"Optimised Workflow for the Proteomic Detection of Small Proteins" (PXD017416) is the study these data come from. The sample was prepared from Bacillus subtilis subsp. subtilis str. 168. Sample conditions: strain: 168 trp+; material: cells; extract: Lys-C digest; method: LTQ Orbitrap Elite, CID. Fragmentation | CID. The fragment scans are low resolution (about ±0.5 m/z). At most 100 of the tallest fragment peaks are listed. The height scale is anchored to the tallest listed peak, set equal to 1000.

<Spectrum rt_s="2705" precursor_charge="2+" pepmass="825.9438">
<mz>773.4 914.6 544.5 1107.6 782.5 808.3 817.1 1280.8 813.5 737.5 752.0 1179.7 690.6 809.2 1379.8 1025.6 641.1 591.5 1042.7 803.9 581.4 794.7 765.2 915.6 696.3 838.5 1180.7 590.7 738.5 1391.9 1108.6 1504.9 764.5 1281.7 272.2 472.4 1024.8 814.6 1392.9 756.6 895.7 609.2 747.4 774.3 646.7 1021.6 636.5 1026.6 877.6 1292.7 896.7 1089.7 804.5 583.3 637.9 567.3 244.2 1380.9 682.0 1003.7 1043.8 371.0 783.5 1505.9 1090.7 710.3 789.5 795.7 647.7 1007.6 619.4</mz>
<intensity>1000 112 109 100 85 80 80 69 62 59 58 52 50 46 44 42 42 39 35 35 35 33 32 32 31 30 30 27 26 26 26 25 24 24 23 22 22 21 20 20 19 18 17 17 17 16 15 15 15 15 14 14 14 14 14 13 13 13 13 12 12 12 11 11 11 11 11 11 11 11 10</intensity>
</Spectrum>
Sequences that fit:
1. [Carbamidomethyl]-TLVTHQTGPDGQVIK (85%)
Modifications: carbamidomethylation on the N-terminus | Calculated monoisotopic mass: 1649.8737 Da | Precursor mass error: -0.4 ppm | Intensity explained: 39% | Bonds covered: 10 of 14 | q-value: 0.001 | Protein match: Succinate--CoA ligase [ADP-forming] subunit beta (sucC, P80886) | Order taken from the database: T1-L2, G8-D10, G11-Q12
Peak assignments: {"y5": 544.5, "y8": 813.5, "y9": 914.6, "y10": 1042.7, "y11": 1179.7, "y12": 1280.8, "y12++": 641.1, "y13": 1379.8, "y13++": 690.6, "b2": 272.2, "b4": 472.4, "b6": 737.5, "b7": 838.5, "b10": 1107.6, "b12": 1292.7, "b13": 1391.9, "b14": 1504.9, "y10-NH3": 1025.6, "b5-H2O": 591.5, "precursor-H2O++": 817.1, "y8 isotope": 814.6, "y9 isotope": 915.6, "y10-NH3 isotope": 1026.6, "y10 isotope": 1043.8, "b10 isotope": 1108.6, "y11 isotope": 1180.7, "y12 isotope": 1281.7, "y13 isotope": 1380.9, "b13 isotope": 1392.9, "b14 isotope": 1505.9}